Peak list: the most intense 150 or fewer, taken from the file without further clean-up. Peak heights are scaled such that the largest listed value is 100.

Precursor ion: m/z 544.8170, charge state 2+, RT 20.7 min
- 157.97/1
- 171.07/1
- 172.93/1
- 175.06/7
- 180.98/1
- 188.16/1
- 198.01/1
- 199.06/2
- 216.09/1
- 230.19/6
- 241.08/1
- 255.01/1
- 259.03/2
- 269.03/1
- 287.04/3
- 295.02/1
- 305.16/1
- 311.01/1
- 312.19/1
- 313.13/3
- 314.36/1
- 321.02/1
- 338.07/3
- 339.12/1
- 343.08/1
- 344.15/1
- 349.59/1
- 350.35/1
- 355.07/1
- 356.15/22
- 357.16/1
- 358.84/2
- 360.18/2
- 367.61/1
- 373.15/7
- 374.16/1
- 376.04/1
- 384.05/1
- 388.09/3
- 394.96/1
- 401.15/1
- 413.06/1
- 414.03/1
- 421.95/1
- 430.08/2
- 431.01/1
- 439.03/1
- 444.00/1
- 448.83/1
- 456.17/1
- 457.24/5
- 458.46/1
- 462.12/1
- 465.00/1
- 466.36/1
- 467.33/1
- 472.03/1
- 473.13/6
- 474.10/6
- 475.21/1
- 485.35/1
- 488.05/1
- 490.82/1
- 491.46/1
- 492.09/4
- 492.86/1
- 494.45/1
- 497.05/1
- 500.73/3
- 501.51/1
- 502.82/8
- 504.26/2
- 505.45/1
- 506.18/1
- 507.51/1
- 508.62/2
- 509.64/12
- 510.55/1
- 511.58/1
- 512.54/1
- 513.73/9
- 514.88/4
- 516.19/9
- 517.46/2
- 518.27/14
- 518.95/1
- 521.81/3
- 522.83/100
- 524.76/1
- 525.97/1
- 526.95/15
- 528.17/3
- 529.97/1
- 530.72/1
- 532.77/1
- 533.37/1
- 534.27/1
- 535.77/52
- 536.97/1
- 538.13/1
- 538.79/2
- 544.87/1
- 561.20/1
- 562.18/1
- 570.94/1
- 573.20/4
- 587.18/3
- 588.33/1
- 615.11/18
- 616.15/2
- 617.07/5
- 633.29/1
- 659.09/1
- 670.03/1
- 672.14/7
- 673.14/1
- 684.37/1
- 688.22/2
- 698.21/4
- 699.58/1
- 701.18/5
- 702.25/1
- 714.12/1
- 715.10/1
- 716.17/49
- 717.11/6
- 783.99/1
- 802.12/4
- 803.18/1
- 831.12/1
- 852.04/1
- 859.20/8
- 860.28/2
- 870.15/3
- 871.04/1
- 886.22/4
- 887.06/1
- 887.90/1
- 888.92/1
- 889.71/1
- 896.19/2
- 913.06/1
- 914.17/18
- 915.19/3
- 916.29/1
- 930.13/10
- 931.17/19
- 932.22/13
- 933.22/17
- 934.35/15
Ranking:
* (tmt)-GTQVTPTR, 0.98
Cleavages seen: 5 of 7
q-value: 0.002
Source protein: XK-related protein 6 (Xkr6, E9Q6C8)
Taxon: Mus musculus
Assignments: y1 at 175.06 | y3-NH3 at 356.15 | y3-NH3+i at 357.16 | y3 at 373.15 | y3+i at 374.16 | b2 at 388.09 | b3 at 516.19 | prec-H2O^2 at 535.77 | y5 at 573.20 | a4 at 587.18 | b4 at 615.11 | b4+i at 616.15 | b5-H2O at 698.21 | y6 at 701.18 | y6+i at 702.25 | b5 at 716.17 | b5+i at 717.11 | b7 at 914.17 | b7+i at 915.19

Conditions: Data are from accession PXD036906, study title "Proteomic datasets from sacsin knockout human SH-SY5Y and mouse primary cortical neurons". The biological source of the sample is Mus musculus. Cleaved with trypsin. Fragmentation technique: CID. The fragment scans are low resolution (about ±0.5 m/z).